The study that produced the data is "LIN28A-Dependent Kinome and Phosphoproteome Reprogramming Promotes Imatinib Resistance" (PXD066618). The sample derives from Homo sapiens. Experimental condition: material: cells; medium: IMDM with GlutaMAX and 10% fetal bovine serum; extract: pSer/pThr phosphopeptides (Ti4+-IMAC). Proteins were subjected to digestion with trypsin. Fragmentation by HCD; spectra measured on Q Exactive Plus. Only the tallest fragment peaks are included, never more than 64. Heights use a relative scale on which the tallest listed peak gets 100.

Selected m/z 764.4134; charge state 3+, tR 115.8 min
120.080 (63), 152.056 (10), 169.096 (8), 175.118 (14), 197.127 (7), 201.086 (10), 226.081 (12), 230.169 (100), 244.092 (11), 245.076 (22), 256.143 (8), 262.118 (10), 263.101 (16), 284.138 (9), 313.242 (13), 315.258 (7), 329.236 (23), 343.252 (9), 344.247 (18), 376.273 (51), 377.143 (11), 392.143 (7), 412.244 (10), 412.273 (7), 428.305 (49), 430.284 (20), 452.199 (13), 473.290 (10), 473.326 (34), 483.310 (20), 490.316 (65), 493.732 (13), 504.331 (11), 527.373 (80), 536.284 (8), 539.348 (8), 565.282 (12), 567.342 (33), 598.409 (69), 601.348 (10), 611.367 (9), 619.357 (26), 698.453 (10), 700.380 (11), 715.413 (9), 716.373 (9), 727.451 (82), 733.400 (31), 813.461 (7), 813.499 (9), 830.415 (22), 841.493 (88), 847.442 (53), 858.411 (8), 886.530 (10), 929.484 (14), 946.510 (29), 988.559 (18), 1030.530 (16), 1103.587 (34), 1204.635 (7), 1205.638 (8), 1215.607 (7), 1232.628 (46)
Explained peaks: tag ion 230.169, b6 841.493, b5 727.451, b3 527.373, b4 598.409, y2 490.316, imm. F 120.080, y5 847.442, y1 376.273, b2 428.305, b9 1232.628, b8 1103.587, y4 733.400, y6 946.510, y3 619.357, b1 329.236, internal-DE 245.076, y5-NH3 830.415, b7 988.559, internal-FD 263.101, y6-NH3 929.484, internal-EN-H2O 226.081, internal-EN 244.092, internal-NFD 377.143, y3-H2O 601.348, y2-NH3 473.290, internal-NF 262.118, internal-AE 201.086, y4-NH3 716.373, a6 813.499, a9 isotope 1205.638, b9-NH3 1215.607, a9 1204.635, internal-FDE 392.143
Candidate sequences:
#1 [TMT6plex]-VVVAENFDEIVNNENK[TMT6plex] [0.99]
Calculated monoisotopic mass: 2290.2211 Da | Precursor mass error: -1.2 ppm | Matched intensity: 75% | Bonds covered: 15 of 15 | Organism: Homo sapiens